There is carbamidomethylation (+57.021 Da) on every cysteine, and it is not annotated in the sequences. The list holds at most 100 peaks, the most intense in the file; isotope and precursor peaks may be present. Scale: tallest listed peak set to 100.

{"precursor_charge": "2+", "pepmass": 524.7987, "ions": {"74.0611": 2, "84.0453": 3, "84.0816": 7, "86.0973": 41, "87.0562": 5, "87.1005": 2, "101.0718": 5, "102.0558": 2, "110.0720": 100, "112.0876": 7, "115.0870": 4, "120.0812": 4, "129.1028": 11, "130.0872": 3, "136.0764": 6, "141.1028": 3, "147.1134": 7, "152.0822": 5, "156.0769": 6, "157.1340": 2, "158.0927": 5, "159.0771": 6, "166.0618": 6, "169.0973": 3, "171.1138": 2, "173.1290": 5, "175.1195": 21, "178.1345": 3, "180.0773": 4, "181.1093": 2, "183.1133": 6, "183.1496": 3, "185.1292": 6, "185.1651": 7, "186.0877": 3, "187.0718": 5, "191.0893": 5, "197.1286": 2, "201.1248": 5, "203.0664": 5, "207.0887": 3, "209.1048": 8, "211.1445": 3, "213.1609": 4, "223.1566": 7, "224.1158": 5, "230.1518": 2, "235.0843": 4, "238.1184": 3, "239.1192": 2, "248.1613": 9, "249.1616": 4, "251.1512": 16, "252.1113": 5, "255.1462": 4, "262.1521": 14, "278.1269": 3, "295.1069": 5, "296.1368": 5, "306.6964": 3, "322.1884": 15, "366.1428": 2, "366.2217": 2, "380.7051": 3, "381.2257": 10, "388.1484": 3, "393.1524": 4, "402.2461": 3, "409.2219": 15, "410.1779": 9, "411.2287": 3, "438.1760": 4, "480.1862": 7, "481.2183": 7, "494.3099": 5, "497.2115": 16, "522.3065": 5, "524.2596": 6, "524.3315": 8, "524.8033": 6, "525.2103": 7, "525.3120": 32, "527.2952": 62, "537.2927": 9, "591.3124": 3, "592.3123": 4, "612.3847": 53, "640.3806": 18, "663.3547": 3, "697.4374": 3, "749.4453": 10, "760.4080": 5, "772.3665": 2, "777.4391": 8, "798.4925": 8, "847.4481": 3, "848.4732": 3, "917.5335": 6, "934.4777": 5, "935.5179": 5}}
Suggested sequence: LSAHLPSAPR (confident, 99%)
Modifications: none | Elemental formula: C46H77N15O13 | Monoisotopic mass: 1047.5825 Da | Error: +0.3 ppm | Cleavages seen: 6 of 9 | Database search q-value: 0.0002 | Protein: Endonuclease NucS (nucS, A0ABY3YY51) | Location: 16-25 | Taxon: Streptomyces rimosus | Neutral mass: 1047.583 Da
Fragment ions:
Imm-L/I	86.0973
Imm-L/I isotope	87.1005
Imm-H	110.0720
Imm-R-NH3	112.0876
int(AP-CO)	141.1028
y1-NH3	158.0927
int(SA)	159.0771
int(AP)	169.0973
a2	173.1290
y1	175.1195
int(AH-CO)	181.1093
b2-H2O	183.1133
int(LP-CO)	183.1496
b2	201.1248
int(AH)	209.1048
int(LP)	211.1445
int(HL-CO)	223.1566
int(HL)	251.1512
y2-NH3	255.1462
int(SAH-H2O)	278.1269
int(SAH)	296.1368
int(AHL)	322.1884
y7-NH3++	380.7051
a4	381.2257
b4	409.2219
a5	494.3099
b5	522.3065
p++	524.8033
y5	527.2952
y6	640.3806
y7-NH3	760.4080
b8	777.4391
y8	848.4732
y9	935.5179

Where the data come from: The biological source of the sample is Streptomyces rimosus subsp. rimosus. Conditions of this sample: material: cells. Protein digestion was performed with trypsin. Mass spectrometer used: Q Exactive HF. Peaks come from MaxQuant's processed lists, in which most multiply charged fragments are given as 1+.